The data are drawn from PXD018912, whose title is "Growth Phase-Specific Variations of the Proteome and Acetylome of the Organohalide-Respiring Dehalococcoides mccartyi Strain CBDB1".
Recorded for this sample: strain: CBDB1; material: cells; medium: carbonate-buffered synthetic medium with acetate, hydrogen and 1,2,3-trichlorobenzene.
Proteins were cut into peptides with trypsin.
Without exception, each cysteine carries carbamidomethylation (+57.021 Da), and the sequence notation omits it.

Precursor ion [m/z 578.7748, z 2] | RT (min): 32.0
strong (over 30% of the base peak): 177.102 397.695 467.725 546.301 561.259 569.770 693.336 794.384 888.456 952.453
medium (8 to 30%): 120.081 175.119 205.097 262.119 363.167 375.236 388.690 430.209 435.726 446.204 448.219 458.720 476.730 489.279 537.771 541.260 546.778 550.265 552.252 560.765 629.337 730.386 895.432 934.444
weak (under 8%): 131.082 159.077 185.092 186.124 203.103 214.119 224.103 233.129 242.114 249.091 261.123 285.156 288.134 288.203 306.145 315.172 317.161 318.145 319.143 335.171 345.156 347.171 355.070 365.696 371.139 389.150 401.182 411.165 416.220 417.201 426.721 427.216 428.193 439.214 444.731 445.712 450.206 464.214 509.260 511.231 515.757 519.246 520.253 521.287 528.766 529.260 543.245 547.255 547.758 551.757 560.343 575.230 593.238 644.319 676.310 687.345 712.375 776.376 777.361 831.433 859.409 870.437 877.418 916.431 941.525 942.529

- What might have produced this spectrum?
  GFGTTM[Oxidation]GNSLR
Confidence: secure

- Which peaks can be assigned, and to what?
  175.12 = y1, 288.20 = y2, 375.24 = y3, 489.28 = y4, 546.30 = y5, 693.34 = y6, 347.17 = y6 2+, 794.38 = y7, 397.70 = y7 2+, 895.43 = y8, 448.22 = y8 2+, 952.45 = y9, 476.73 = y9 2+, 550.27 = y10 2+, 205.10 = b2, 262.12 = b3, 363.17 = b4, 464.21 = b5, 629.34 = y6-CH4SO, 676.31 = y6-NH3, 315.17 = y6-CH4SO 2+, 730.39 = y7-CH4SO, 776.38 = y7-H2O, 777.36 = y7-NH3, 365.70 = y7-CH4SO 2+, 388.69 = y7-H2O 2+, 831.43 = y8-CH4SO, 877.42 = y8-H2O, 416.22 = y8-CH4SO 2+, 439.21 = y8-H2O 2+, 888.46 = y9-CH4SO, 934.44 = y9-H2O, 444.73 = y9-CH4SO 2+, 467.73 = y9-H2O 2+, 541.26 = y10-H2O 2+, 345.16 = b4-H2O, 446.20 = b5-H2O, 547.26 = b6-CH4SO, 593.24 = b6-H2O, 177.10 = a2, 335.17 = a4, 546.78 = parent-CH4SO 2+, 569.77 = parent-H2O 2+, 131.08 = int(GT-CO), 159.08 = int(GT), 185.09 = int(TT-H2O), 203.10 = int(TT), 249.09 = int(TM[Oxidation]), 288.13 = int(FGT-H2O), 306.15 = int(FGT), 120.08 = immonium F

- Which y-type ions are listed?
  y1, y2, y3, y4, y5, y6, y7, y8, y9 and y10.